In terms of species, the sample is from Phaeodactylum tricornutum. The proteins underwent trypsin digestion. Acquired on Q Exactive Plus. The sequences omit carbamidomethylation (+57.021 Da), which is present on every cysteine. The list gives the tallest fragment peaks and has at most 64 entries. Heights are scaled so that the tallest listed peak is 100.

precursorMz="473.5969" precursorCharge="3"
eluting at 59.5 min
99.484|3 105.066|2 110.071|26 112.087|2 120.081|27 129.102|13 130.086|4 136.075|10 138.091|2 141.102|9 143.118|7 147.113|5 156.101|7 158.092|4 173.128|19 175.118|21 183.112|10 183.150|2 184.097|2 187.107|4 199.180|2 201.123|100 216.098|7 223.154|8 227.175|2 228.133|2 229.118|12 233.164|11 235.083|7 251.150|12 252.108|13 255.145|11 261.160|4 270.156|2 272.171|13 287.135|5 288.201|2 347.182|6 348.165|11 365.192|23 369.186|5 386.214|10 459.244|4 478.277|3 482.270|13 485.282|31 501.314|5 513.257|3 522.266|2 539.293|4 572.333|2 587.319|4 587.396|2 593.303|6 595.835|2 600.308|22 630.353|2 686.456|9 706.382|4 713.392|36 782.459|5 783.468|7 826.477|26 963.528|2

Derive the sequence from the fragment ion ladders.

The precursor's neutral mass is 1417.769 Da, given m/z 473.5969 and charge 3+.

y ions, from the C-terminus, starting at water plus a proton (19.018):
y1 175.118: +156.100 = R
y2 272.171: +97.053 = P
y3 386.214: +114.043 = N
y4 485.282: +99.068 = V
y5 600.308: +115.026 = D
y6 713.392: +113.084 = L/I
y7 826.477: +113.085 = L/I
y8 963.528: +137.051 = H
Intact peptide (MH+) less the final y ion: 455.25 = an unread stretch

b ladder as read from the N-terminus, with a proton (1.007) as the base:
b2 229.118: +228.111 = possibly D + L/I, or E + V, or M + P
b 593.303: +364.185 = an unread stretch
b 706.382: +113.079 = L/I

Between the cleavages of b 229.118 and y 963.528, by the precursor mass: 227.14 = possibly A + R, or L/I + N, or Q + V

The steps fix [228.111][227.14]HLLDVNPR, where a mass stands for residues that they leave open. Each L may be isoleucine.

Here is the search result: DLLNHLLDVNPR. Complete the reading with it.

The gap of 228.111 is DL, calculated 228.111.
The gap of 227.14 is LN, calculated 227.127.
Its calculated mass is 1417.768 Da, and the precursor gives 1417.769.

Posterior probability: 99%
What each peak is: 110.07 H immonium; 112.09 R-NH3 immonium; 158.09 y1-NH3; 175.12 y1; 199.18 internal LL-CO; 201.12 a2; 223.15 internal HL-CO; 227.18 internal LL; 228.13 internal LN; 229.12 b2; 251.15 internal HL; 252.11 internal NH; 255.15 y2-NH3; 272.17 y2; 365.19 internal LNH; 369.19 y3-NH3; 386.21 y3; 459.24 b8-NH3++; 478.28 internal LLNH; 482.27 y8++; 485.28 y4; 539.29 y9++; 587.32 y10-NH3++; 593.30 b5; 595.84 y10++; 600.31 y5; 706.38 b6; 713.39 y6; 826.48 y7; 963.53 y8